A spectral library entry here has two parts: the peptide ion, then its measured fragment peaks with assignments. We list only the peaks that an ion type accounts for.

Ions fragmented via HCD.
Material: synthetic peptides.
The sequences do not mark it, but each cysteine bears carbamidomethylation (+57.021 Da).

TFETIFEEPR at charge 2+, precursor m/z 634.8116
(102.055 1.7) <E immonium>
(120.081 16.5) <F immonium>
(158.095 2.0) <y1-17>
(175.119 6.9) <y1>
(187.144 3.0) <int. TI-28>
(197.128 2.4) <int. TI-18>
(215.139 2.3) <int. TI>
(221.128 100.0) <a2>
(249.123 32.3) <b2>
(255.145 15.6) <y2-17>
(261.159 1.7) <int. IF>
(272.172 49.3) <y2>
(277.118 8.4) <int. FE>
(360.154 6.5) <b3-18>
(378.165 8.1) <b3>
(383.203 2.0) <y3-18>
(401.214 9.2) <y3>
(406.161 2.9) <int. FEE>
(461.202 7.2) <b4-18>
(479.213 2.8) <b4>
(491.251 1.5) <int. FETI>
(512.246 1.2) <y4-18>
(530.257 10.6) <y4>
(574.292 1.1) <b5-18>
(592.296 1.1) <b5>
(660.301 1.7) <y5-17>
(677.325 42.4) <y5>
(790.409 16.3) <y6>
(873.446 1.1) <y7-18>
(891.457 31.5) <y7>
(1002.489 9.1) <y8-18>
(1020.498 36.8) <y8>
(1167.567 1.5) <y9>
ID confidence: 99%